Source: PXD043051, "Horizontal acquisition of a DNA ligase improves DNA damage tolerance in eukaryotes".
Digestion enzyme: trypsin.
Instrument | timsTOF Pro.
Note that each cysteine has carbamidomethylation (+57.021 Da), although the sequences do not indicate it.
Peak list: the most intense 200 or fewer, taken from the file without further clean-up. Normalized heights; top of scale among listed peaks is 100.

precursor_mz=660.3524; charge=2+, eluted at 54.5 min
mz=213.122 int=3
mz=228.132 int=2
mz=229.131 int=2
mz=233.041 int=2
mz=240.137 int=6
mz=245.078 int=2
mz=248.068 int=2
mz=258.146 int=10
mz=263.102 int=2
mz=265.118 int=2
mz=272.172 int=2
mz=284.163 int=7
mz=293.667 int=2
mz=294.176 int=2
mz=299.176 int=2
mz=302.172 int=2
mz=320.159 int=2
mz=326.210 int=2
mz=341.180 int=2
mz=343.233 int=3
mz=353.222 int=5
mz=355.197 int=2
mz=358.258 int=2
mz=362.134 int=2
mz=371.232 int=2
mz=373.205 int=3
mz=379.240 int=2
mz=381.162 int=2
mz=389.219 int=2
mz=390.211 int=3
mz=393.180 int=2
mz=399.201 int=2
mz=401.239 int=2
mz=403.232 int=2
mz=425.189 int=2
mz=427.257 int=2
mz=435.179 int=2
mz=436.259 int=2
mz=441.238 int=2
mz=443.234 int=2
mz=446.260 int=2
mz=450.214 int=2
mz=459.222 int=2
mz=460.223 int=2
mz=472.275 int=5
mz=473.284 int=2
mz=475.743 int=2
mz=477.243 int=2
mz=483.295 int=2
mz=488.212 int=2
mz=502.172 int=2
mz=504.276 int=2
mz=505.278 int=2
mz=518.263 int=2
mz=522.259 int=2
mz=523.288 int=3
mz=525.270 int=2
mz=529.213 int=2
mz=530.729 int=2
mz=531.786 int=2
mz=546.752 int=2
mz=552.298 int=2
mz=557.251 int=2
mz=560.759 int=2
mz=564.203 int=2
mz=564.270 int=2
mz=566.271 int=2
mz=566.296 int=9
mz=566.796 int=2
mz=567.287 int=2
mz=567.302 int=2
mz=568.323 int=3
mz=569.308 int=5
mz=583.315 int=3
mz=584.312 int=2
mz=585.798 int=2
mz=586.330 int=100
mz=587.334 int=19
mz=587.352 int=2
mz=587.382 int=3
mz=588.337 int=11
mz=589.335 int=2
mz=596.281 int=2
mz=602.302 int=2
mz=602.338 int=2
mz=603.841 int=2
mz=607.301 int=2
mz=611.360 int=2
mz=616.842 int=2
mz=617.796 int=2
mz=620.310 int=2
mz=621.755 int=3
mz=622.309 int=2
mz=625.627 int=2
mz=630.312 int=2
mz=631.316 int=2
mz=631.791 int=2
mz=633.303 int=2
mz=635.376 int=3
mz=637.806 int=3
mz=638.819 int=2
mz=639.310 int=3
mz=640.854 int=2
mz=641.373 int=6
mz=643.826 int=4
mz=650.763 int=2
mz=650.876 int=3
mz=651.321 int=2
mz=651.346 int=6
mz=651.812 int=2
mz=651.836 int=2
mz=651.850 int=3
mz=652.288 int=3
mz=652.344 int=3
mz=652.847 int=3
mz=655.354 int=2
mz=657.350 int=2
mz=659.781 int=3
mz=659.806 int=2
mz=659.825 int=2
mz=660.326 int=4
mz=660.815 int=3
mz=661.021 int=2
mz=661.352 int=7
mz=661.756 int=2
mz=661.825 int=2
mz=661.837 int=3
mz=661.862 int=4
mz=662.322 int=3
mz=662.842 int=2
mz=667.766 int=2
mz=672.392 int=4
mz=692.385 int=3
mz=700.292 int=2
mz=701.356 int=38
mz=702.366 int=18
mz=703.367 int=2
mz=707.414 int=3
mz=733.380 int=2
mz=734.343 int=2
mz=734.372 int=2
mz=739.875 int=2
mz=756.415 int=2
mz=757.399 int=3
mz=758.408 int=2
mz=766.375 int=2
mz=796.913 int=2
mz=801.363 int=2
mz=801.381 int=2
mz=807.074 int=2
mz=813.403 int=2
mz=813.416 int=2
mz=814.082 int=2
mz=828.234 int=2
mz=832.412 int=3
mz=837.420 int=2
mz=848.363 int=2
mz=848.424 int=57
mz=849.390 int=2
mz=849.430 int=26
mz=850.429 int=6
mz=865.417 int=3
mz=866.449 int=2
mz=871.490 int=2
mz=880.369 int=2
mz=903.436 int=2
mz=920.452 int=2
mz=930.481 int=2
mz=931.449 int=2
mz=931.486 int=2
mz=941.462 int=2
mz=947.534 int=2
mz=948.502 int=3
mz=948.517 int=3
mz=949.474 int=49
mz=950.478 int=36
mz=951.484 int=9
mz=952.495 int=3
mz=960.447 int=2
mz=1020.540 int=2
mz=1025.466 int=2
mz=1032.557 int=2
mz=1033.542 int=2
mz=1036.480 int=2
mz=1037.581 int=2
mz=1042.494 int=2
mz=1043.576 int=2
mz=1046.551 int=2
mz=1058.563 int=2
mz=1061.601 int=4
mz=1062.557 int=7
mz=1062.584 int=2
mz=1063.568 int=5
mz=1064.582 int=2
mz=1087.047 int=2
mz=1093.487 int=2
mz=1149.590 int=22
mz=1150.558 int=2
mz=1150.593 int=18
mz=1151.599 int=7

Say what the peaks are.
ion	m/z
y5	586.330
y7	848.424
y8	949.474
y6	701.356
y8 13C	950.478
y7 13C	849.430
y10	1149.590
y5 13C	587.334
y6 13C	702.366
y10 13C	1150.593
y5 13C2	588.337
b3	258.146
y10-H2O^2	566.296
y8 13C2	951.484
y9	1062.557
y10 13C2	1151.599
SLT-H2O internal	284.163
y7 13C2	850.429
b3-H2O	240.137
precursor-H2O^2	651.346
y9 13C	1063.568
b4-H2O	353.222
y5-NH3	569.308
b5	472.275
precursor-H2O^2 13C	651.850
y5-H2O	568.323
y8 13C3	952.495
a4	343.233
y3	390.211
y5 13C3	589.335
y6 13C2	703.367
b7	734.372
b8-H2O	813.416
FD internal	263.102
y10-H2O^2 13C	566.796
y9^2	531.786
y10-H2O^2 13C2	567.302
VSLT internal	401.239
FDPV internal	459.222
b4	371.232
precursor-NH3^2	651.836
SLT internal	302.172

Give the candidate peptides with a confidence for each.
AVSLTFDPVTNR
Match confidence: 99%

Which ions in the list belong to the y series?
y3, y5, y6, y7, y8, y9 and y10.

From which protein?
RRM domain-containing protein (EDS130_LOCUS4280, A0A813RTE7, Adineta ricciae), residues 155 to 166 (shared; other genes: 14).

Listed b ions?
b3, b4, b5 and b7.